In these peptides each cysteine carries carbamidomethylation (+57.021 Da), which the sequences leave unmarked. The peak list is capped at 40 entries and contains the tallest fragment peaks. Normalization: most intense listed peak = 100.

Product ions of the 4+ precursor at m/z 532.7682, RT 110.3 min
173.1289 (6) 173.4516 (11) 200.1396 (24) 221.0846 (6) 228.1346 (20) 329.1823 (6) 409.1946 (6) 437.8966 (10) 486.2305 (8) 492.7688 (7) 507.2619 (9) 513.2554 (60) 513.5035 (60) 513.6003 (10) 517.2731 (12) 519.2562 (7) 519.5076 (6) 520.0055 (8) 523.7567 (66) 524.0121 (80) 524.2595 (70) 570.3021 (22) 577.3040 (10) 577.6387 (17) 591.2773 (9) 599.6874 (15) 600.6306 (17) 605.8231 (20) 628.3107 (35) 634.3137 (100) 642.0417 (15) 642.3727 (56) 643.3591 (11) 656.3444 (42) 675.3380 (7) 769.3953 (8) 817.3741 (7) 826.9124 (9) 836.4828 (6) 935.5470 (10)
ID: NLTFDPETANQYLHLSHK (0.90)
Modifications: none
Elemental formula: C95H142N26O30
Calculated mass: 2127.0385 Da
Intensity explained: 33%
Source protein: E3 ubiquitin-protein ligase TRIM65 (Trim65, Q8BFW4)
Organism: Mus musculus
Peak labels: 200.1396: a2, 228.1346: b2, 329.1823: b3, 437.8966: y11^3, 519.2562: int. NQYL, 570.3021: y9^2, 591.2773: b5, 600.6306: y15^3, 605.8231: y10^2, 634.3137: y16^3, 656.3444: y11^2, 769.3953: y13^2, 817.3741: b7, 826.9124: y14^2

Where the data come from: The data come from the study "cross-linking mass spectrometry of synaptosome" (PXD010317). The specimen is from Mus musculus. Proteins were subjected to digestion with trypsin. Mass spectrometer LTQ Orbitrap Elite, fragmentation CID.